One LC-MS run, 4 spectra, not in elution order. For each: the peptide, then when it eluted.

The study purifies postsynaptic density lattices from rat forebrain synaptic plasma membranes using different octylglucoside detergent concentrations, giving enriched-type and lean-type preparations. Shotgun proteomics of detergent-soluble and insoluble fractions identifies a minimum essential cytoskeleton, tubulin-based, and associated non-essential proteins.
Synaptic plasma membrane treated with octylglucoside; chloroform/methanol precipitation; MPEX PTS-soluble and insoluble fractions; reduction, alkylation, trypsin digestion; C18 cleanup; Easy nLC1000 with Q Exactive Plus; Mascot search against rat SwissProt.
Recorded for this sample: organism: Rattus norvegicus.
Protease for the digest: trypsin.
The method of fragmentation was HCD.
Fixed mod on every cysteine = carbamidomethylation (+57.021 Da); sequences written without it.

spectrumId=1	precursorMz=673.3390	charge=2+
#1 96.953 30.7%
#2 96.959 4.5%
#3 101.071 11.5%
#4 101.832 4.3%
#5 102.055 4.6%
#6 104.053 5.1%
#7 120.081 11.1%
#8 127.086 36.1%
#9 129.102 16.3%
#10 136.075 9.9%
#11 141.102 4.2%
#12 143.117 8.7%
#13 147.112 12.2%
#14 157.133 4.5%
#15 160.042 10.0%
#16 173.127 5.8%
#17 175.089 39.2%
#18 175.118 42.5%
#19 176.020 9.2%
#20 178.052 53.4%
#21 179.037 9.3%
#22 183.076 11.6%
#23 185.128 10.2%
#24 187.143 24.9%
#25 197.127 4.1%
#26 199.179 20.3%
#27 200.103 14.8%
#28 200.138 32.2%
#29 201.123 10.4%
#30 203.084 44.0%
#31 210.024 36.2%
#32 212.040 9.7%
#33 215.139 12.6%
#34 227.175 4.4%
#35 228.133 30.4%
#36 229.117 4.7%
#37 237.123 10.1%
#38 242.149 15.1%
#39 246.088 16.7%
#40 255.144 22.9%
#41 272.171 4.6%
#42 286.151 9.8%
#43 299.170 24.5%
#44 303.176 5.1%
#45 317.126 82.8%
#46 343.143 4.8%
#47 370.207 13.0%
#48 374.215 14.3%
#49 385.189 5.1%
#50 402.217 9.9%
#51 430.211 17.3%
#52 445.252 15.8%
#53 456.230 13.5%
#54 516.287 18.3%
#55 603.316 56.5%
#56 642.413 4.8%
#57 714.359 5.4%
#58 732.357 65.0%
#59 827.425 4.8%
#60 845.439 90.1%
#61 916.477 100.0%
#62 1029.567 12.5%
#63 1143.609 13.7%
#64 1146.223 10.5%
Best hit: AMNLALESAAAQR 0.90
Assignments:
101.071: immonium Q
102.055: immonium E
104.053: immonium M
157.133: LA-28 internal
175.089: a2
175.118: y1
185.128: LA internal
200.103: AQ internal
200.138: NL-28 internal
203.084: b2
228.133: NL internal
246.088: MN internal
286.151: y2-17
299.170: NLA internal
303.176: y2
317.126: b3
374.215: y3
402.217: a4
430.211: b4
445.252: y4
516.287: y5
603.316: y6
714.359: y7-18
732.357: y7
827.425: y8-18
845.439: y8
916.477: y9
1029.567: y10
1143.609: y11
Recorded at 40.8 min

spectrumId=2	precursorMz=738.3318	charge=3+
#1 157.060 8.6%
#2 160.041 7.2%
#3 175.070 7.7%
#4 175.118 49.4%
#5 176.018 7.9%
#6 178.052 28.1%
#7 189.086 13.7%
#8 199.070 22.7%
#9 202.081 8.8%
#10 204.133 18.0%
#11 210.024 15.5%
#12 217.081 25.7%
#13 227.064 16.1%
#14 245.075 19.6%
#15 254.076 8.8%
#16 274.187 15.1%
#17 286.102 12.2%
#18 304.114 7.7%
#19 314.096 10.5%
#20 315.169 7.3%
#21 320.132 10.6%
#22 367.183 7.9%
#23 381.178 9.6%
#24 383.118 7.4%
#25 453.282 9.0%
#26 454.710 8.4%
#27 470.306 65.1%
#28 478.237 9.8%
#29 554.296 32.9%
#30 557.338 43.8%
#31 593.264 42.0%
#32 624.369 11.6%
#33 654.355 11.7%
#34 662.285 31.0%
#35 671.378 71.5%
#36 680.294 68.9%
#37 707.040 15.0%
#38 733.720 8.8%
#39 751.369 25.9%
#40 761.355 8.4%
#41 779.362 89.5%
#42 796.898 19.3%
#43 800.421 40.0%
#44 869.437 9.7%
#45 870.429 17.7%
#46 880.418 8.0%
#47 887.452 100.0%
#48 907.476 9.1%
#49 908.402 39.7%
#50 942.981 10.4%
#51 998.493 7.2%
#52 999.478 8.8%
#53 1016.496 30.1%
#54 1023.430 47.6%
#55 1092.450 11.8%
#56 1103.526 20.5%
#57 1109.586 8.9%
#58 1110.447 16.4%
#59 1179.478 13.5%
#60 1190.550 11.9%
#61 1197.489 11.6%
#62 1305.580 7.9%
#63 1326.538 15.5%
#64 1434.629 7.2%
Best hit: RASYDSVEDSSESENSPVVR 0.99
Assignments:
157.060: SS-18 internal
175.070: SS internal
175.118: y1
189.086: SE-28 internal
199.070: SE-18 internal
202.081: NS internal
217.081: SE internal
227.064: ED-18 internal
245.075: ED internal
274.187: y2
286.102: SSE-18 internal
304.114: SSE internal
381.178: b7-18(2+)
453.282: y4-17
454.710: b8(2+)
470.306: y4
478.237: b4
557.338: y5
593.264: b5
654.355: y6-17
662.285: b6-18
671.378: y6
680.294: b6
751.369: a7
761.355: b7-18
779.362: b7
800.421: y7
869.437: y8-18
870.429: y8-17
887.452: y8
908.402: b8
998.493: y9-18
999.478: y9-17
1016.496: y9
1023.430: b9
1092.450: b10-18
1103.526: y10
1179.478: b11-18
1190.550: y11
1197.489: b11
1305.580: y12
1326.538: b12
1434.629: y13
Recorded at 33.9 min

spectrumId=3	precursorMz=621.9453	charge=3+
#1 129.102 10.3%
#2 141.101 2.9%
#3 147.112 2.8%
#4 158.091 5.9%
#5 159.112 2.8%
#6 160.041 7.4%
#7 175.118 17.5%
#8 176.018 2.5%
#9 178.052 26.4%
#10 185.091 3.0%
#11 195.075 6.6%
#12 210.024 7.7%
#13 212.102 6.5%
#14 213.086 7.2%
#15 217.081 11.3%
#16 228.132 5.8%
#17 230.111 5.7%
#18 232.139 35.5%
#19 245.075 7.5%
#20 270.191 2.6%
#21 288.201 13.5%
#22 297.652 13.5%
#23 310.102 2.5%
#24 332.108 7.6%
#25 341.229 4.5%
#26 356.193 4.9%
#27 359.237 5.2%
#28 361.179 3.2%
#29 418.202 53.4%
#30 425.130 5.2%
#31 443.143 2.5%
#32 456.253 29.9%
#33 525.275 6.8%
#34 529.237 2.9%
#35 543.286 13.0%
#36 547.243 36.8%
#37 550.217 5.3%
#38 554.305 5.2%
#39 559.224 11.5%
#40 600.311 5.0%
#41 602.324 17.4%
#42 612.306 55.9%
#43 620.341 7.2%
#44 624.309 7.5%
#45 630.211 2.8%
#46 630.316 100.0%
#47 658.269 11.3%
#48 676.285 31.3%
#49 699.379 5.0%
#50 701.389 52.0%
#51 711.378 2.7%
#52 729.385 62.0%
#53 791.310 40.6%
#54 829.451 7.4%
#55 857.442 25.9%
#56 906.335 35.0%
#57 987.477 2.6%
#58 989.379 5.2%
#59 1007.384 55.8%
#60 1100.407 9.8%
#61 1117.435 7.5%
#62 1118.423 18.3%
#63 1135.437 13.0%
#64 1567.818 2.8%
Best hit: RIADSSVQTDDEEGEGR 0.99
Assignments:
158.091: y1-17
175.118: y1
212.102: QT-18 internal
217.081: TD internal
228.132: VQ internal
230.111: QT internal
232.139: y2
245.075: DE internal
270.191: b2
332.108: TDD internal
341.229: b3
356.193: b7-18(2+)
361.179: y3
418.202: y4
456.253: b4
525.275: b5-18
529.237: y5-18
543.286: b5
547.243: y5
559.224: y10-18(2+)
602.324: a6
612.306: b6-18
630.316: b6
658.269: y6-18
676.285: y6
701.389: a7
711.378: b7-18
729.385: b7
791.310: y7
829.451: a8
857.442: b8
906.335: y8
989.379: y9-18
1007.384: y9
1117.435: y10-18
1118.423: y10-17
1135.437: y10
Recorded at 28.0 min

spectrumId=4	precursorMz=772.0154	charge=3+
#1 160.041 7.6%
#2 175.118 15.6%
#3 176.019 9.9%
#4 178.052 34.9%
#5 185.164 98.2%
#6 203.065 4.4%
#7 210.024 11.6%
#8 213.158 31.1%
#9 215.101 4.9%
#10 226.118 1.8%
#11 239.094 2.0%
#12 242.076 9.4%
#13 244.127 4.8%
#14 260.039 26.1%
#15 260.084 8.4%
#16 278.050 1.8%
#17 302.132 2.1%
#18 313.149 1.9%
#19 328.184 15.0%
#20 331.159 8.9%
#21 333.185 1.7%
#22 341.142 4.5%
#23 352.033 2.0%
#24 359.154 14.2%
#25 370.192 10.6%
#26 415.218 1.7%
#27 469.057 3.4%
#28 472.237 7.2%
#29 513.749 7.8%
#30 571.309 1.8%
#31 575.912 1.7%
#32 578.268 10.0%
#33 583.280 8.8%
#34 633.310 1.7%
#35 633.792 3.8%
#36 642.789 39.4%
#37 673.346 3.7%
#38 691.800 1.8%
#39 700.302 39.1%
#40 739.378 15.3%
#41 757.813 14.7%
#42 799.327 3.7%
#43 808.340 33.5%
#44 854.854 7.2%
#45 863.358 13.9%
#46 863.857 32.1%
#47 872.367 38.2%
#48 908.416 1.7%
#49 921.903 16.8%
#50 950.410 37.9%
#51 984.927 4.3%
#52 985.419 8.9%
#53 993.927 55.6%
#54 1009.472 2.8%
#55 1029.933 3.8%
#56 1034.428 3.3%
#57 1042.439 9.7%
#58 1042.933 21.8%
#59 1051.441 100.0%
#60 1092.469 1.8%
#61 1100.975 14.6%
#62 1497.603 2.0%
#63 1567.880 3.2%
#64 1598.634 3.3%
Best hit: IVDSGVQTDDEETADRSYASR 0.99
Assignments:
175.118: y1
185.164: a2
203.065: DS internal
213.158: b2
215.101: VD internal
226.118: SGV-18 internal
242.076: DSG-18 internal
244.127: SGV internal
260.084: DSG internal
302.132: VDS internal
328.184: b3
333.185: y3
359.154: VDSG internal
370.192: y6(2+)
415.218: b4
472.237: b5
513.749: y9(2+)
571.309: b6
578.268: y10(2+)
583.280: y5
642.789: y11(2+)
700.302: y12(2+)
739.378: y6
757.813: y13(2+)
799.327: y14-18(2+)
808.340: y14(2+)
863.358: y15-18(2+)
863.857: y15-17(2+)
872.367: y15(2+)
908.416: y8-17
921.903: y16(2+)
950.410: y17(2+)
984.927: y18-18(2+)
985.419: y18-17(2+)
993.927: y18(2+)
1042.439: y19-18(2+)
1042.933: y19-17(2+)
1051.441: y19(2+)
1092.469: y20-17(2+)
1100.975: y20(2+)
1497.603: y13-17
1598.634: y14-17
Recorded at 33.5 min